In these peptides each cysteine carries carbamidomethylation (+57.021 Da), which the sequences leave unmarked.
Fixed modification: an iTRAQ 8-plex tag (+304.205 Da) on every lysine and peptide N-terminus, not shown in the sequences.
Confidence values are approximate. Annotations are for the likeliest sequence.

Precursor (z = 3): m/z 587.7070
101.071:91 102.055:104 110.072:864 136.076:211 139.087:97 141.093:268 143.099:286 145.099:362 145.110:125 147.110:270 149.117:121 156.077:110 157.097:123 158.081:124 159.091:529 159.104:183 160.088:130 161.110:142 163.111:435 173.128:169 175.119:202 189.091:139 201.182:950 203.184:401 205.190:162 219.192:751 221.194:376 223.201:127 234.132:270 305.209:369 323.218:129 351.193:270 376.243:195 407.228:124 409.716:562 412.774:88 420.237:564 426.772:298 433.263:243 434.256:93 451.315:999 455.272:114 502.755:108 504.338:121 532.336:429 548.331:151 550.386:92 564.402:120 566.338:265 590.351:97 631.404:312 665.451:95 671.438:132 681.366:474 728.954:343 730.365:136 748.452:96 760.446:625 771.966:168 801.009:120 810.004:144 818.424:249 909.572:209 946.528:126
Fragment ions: y1 at 451.315, y2 at 564.402, y3 at 665.451, y5 at 909.572, y6^2 at 671.438, b1 at 420.237, b2^2 at 426.772, b5-H2O^2 at 590.351
Proposed sequence: DKPFTIK (prob. 0.90)
Mods: only the fixed ones | Elemental formula: C61[13C]21H137N18[15N]3O20 | Precursor error: +1.6 ppm | Share of listed intensity explained: 15%

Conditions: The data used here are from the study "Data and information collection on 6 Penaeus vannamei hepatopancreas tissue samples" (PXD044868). The biological source of the sample is Penaeus vannamei. Sample details: material: hepatopancreas; treatment: white spot syndrome virus infection; time: 12 h post infection. Protein digestion was performed with trypsin. The data come from Q Exactive HF.